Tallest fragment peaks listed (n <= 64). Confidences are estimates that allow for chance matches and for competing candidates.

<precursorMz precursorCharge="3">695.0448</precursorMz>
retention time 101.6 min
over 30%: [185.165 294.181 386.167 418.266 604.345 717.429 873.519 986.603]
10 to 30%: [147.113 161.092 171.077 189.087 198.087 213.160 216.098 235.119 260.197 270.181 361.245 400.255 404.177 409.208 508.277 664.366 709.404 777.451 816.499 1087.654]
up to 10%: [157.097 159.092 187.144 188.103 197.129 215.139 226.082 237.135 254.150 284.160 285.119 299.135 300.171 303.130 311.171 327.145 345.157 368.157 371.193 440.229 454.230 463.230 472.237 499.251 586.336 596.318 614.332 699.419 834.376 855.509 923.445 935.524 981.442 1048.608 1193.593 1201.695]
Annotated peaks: 147.113: y1 +K, 294.181: y2 +F, 409.208: y3 +D, 508.277: y4 +V, 664.366: y6 +GV, 777.451: y7 +L, 213.160: b2 +VI, 1193.593: b10, 185.165: a2, 270.181: int. LGV, 371.193: int. GVVD, 463.230: int. PHVE
Peptide: VIFPHVEQNELLGVVDFK (90%)
PTMs: none | Formula: C98H151N23O27 | Mass error: -1.2 ppm | Explained intensity: 23% | Backbone bonds with an ion: 8 of 17 | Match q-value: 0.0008 | Protein match: Ribonuclease 3 (rnc, Q931T1) | Residues: 157-174 | Measured neutral mass: 2082.113 Da | Residues whose order the peaks leave open: V1-I2, F3-E10, G13-V14

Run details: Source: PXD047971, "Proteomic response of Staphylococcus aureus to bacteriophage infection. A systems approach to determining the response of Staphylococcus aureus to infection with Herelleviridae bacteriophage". The material is from Staphylococcus aureus. For digestion, trypsin was used. Spectra were acquired on Q Exactive HF.